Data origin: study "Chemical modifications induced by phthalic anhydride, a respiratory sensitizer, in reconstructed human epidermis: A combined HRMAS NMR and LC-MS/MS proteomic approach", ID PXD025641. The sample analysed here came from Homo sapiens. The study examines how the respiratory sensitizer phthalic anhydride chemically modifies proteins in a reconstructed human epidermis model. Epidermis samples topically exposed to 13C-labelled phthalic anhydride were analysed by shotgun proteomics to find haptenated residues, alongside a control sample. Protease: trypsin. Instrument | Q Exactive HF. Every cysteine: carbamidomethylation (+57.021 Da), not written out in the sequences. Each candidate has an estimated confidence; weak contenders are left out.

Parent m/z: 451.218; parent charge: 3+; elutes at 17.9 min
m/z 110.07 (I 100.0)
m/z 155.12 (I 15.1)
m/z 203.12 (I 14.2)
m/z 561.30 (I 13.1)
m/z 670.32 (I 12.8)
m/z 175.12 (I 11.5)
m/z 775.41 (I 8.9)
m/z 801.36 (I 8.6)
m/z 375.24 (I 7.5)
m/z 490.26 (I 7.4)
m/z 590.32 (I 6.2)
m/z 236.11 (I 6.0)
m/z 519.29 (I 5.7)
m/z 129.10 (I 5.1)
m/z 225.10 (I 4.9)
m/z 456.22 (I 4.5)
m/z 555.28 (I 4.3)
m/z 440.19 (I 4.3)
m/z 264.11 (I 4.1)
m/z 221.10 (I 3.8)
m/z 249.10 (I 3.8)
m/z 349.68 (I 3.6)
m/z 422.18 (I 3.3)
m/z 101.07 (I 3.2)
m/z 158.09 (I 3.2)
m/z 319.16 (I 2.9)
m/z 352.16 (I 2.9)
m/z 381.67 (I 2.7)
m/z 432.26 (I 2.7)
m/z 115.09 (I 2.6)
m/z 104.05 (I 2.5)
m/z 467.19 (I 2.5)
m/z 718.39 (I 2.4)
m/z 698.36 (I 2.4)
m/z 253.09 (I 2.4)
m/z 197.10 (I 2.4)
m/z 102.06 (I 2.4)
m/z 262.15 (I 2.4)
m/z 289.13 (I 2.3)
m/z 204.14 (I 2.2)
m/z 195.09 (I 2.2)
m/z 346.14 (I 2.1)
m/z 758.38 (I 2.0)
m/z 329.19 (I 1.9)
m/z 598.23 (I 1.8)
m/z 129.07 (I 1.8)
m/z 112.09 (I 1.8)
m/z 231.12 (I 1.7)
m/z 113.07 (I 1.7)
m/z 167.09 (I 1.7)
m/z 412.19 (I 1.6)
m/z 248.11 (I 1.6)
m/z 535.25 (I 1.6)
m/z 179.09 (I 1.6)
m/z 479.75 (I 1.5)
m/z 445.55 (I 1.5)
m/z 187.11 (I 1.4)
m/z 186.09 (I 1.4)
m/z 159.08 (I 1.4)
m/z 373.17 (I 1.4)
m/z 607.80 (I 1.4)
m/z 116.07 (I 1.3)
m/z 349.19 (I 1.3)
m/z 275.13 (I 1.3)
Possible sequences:
- HSGTGHGQASSAVR - strong, 90%
Formula: C53H86N22O20
Calculated mass: 1350.6389 Da
Matched intensity: 55%
Bond coverage: 9 of 13
From protein: Filaggrin (FLG, P20930)
Order not shown by the fragments: G3-G5, S11-V13
Interpreted peaks: 110.07 [imm. H], 175.12 [y1], 775.41 [y8], 590.32 [y6], 519.29 [y5], 225.10 [b2], 555.28 [y12-H2O++], 440.19 [b5], 264.11 [b3-H2O], 422.18 [b5-H2O], 101.07 [imm. Q], 158.09 [y1-NH3], 381.67 [b8++], 432.26 [y4], 718.39 [y7], 197.10 [a2], 289.13 [b6++], 195.09 [GH internal], 758.38 [y8-NH3], 112.09 [imm. R-NH3], 167.09 [GH-CO internal], 412.19 [a5], 445.55 [prec-NH3+++], 186.09 [GQ internal], 159.08 [GT internal], 607.80 [y13++]